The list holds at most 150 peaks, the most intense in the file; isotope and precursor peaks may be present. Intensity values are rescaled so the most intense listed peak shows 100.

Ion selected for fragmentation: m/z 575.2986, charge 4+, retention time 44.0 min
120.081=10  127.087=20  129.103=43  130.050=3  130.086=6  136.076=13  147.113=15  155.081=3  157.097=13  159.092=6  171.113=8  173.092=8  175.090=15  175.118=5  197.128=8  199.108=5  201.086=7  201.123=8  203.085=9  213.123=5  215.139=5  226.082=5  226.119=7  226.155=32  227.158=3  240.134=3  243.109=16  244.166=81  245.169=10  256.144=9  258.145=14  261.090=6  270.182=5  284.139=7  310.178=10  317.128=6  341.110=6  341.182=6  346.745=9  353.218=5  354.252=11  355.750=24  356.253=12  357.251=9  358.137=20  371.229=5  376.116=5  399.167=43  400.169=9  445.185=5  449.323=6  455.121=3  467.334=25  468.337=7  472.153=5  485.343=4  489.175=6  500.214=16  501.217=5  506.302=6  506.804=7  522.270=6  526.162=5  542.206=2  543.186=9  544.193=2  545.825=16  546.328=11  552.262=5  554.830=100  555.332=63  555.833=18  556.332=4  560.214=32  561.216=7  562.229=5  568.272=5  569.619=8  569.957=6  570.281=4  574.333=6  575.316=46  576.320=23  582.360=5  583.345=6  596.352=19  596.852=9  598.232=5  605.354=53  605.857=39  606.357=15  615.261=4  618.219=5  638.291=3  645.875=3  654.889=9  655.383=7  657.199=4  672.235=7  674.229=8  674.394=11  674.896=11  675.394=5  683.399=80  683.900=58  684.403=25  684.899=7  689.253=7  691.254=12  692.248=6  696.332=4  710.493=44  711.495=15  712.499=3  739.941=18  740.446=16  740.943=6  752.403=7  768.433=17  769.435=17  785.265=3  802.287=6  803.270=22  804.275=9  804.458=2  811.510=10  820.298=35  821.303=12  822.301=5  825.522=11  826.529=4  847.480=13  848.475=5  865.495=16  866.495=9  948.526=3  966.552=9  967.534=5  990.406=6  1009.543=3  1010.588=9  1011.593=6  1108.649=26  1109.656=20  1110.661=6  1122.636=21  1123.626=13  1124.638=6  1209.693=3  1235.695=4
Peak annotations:
  129.103 y1-H2O
  130.086 y1-NH3
  147.113 y1
  157.097 internal GV
  159.092 imm(W)
  171.113 internal IG
  175.090 a2
  199.108 internal TP
  201.123 internal VT
  203.085 b2
  226.155 y2-H2O
  227.158 y2-H2O+i
  240.134 internal GVT-H2O
  243.109 internal NQ
  244.166 y2
  245.169 y2+i
  256.144 internal PW-CO
  258.145 internal GVT
  261.090 internal ME
  270.182 internal IGV
  284.139 internal PW
  317.128 b3
  341.182 internal DPK
  354.252 internal PKK
  355.750 y6²⁺
  356.253 y6²⁺+i
  357.251 y3
  358.137 internal NQD
  371.229 internal IGVT
  376.116 internal DME
  399.167 internal PWD
  400.169 internal PWD+i
  445.185 b4
  467.334 y4-H2O
  468.337 y4-H2O+i
  485.343 y4
  489.175 internal MNQD
  500.214 internal TPWD
  501.217 internal TPWD+i
  506.302 y8²⁺
  506.804 y8²⁺+i
  542.206 b5-H2O
  543.186 b5-NH3
  544.193 b5-NH3+i
  545.825 y9-H2O²⁺
  546.328 y9-H2O²⁺+i
  554.830 y9²⁺
  555.332 y9²⁺+i
  555.833 y9²⁺+2i
  556.332 y9²⁺+3i
  560.214 b5
  561.216 b5+i
  596.352 y10-H2O²⁺
  596.852 y10-H2O²⁺+i
  605.354 y10²⁺
  605.857 y10²⁺+i
  606.357 y10²⁺+2i
  654.889 y11²⁺
  674.229 b6-NH3
  674.394 y12-H2O²⁺
  674.896 y12-H2O²⁺+i
  675.394 y12-H2O²⁺+2i
  683.399 y12²⁺
  683.900 y12²⁺+i
  684.403 y12²⁺+2i
  684.899 y12²⁺+3i
  691.254 b6
  710.493 y6
  711.495 y6+i
  712.499 y6+2i
  739.941 y13²⁺
  740.446 y13²⁺+i
  740.943 y13²⁺+2i
  802.287 b7-H2O
  803.270 b7-NH3
  804.275 b7-NH3+i
  804.458 y14²⁺
  820.298 b7
  821.303 b7+i
  822.301 b7+2i
  825.522 y7
  826.529 y7+i
  990.406 b9
  1108.649 y9
  1109.656 y9+i
  1110.661 y9+2i
  1209.693 y10
Shortlist:
1. AMNQDMEIGVTPWDPKKIPK 99%
Formula: C102H164N26O30S2
Mass error: +4.6 ppm
Share of listed intensity explained: 74%
Bonds covered: 17 of 19
From protein: G protein-activated inward rectifier potassium channel 4 (KCNJ5, P48544)
Protein's organism: Homo sapiens
Order taken from the database: A1-M2, P15-K16

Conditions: This sample is of Homo sapiens origin. Fragmentation type: HCD.